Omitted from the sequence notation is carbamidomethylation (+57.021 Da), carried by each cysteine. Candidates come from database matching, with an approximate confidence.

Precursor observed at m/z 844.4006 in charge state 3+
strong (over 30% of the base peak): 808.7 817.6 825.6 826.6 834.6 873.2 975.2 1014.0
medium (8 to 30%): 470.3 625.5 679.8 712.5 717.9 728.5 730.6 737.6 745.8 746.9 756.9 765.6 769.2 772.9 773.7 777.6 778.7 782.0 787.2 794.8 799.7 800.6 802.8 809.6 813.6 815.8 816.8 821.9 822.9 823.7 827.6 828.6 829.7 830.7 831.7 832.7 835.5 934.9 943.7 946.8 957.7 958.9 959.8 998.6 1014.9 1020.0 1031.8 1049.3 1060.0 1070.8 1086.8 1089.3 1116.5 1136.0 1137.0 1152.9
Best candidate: (+26)-EAQDLGFAEADPTSDVEGLDAARK (outside chance)
Observed mass: 2530.180 Da
Marked peaks: 470.3 is b4, 679.8 is y13²⁺, 737.6 is y14²⁺, 772.9 is y15²⁺, 873.2 is y17²⁺, 946.8 is y18²⁺, 975.2 is y19²⁺, 1031.8 is y20²⁺, 1089.3 is y21²⁺

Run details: Taxon: Bacillus subtilis subsp. subtilis str. 168. Digestion protease: trypsin. Fragmentation used: CID. Fragment m/z values are accurate only to about 0.5.